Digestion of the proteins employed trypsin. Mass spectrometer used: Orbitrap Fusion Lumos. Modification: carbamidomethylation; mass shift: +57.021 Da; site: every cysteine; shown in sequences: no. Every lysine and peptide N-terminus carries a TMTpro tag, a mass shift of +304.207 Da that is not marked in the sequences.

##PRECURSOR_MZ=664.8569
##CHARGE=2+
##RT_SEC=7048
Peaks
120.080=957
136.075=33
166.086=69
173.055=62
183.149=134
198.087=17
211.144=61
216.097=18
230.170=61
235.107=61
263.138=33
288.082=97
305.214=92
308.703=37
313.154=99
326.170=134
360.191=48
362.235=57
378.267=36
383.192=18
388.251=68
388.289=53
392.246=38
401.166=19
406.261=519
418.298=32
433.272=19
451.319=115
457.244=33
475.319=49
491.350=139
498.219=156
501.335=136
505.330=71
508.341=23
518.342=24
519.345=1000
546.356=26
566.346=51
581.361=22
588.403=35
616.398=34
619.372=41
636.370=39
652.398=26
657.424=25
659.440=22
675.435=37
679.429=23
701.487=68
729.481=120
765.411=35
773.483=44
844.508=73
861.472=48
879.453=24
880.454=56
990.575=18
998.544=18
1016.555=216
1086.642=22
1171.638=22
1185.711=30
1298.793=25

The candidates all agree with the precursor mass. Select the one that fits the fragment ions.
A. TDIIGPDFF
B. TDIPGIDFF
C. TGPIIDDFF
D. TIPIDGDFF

D
How many b and y ions does each candidate match? 4 for A, 4 for B, 4 for C and 8 for D.

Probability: 99%
Peak identities: 120.080 = immonium F, 166.086 = y1, 173.055 = int. DG, 183.149 = int. IP-CO, 211.144 = int. IP, 288.082 = int. DGD, 305.214 = tag ion, 313.154 = y2, 326.170 = int. PID, 378.267 = a1, 383.192 = int. PIDG, 401.166 = int. IDGD, 406.261 = b1, 491.350 = a2, 498.219 = int. PIDGD, 501.335 = b2-H2O, 519.345 = b2, 588.403 = a3, 616.398 = b3, 701.487 = a4, 729.481 = b4, 844.508 = b5, 998.544 = b7-H2O, 1016.555 = b7